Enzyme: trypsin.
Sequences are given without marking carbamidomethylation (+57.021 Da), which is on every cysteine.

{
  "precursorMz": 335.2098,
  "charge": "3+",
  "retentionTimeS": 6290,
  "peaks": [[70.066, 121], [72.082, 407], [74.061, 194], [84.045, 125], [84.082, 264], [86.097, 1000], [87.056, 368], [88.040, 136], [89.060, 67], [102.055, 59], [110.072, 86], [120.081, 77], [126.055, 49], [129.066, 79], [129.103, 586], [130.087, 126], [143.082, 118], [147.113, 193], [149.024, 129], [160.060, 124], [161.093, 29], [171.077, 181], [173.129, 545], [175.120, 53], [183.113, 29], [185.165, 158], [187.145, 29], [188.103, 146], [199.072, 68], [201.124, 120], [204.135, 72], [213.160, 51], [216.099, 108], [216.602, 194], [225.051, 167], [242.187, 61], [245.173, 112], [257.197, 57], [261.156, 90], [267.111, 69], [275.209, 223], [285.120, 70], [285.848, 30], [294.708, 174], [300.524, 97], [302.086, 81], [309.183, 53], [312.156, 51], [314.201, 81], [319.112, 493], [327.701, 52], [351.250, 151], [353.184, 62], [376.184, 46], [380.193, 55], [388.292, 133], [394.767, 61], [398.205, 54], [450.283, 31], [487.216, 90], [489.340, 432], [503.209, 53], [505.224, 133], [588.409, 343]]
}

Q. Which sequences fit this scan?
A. {"NTSIVTIKK": 0.99}

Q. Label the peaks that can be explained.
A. Imm-V = 72.082 | y1 2+ = 74.061 | Imm-K-NH3 = 84.082 | Imm-L/I = 86.097 | a1 = 87.056 | y1-H2O = 129.103 | y1-NH3 = 130.087 | y1 = 147.113 | internal SI-CO = 173.129 | internal SI-H2O = 183.113 | internal IV-CO = 185.165 | a2 = 188.103 | b2-NH3 = 199.072 | internal SI = 201.124 | internal IV = 213.160 | b2 = 216.099 | internal IK = 242.187 | y4 2+ = 245.173 | y2-H2O = 257.197 | y2 = 275.209 | b3-H2O = 285.120 | y5 2+ = 294.708 | y6 2+ = 351.250 | y3 = 388.292 | y7 2+ = 394.767 | b4-H2O = 398.205 | y4 = 489.340 | y5 = 588.409